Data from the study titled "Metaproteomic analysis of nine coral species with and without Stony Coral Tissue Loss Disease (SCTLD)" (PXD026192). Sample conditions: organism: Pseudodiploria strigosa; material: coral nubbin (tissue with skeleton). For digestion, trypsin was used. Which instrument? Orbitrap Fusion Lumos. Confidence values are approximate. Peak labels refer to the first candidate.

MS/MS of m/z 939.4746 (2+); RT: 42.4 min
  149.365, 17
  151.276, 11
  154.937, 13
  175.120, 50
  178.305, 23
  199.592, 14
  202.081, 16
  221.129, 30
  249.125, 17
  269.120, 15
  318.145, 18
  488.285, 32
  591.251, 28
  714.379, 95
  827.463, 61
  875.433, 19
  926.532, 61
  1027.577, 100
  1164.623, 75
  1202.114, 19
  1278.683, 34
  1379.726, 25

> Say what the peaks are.
mz,ion
175.120,y_1
488.285,y_4
714.379,y_6
827.463,y_7
926.532,y_8
1027.577,y_9
1164.623,y_10
1278.683,y_11
1379.726,y_12
249.125,b_2
318.145,b_3-H2O
221.129,a_2

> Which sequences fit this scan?
TFSYTNHTVLPEALER
ID confidence: 99%

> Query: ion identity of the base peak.
m/z 1027.577 corresponds to y_9, i.e. the last 9 residues (TVLPEALER), charge 1+.

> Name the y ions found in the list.
y1, y4, y6, y7, y8, y9, y10, y11 and y12.

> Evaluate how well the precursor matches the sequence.
The mass error is +1.4 ppm, as the calculated m/z is 939.4732.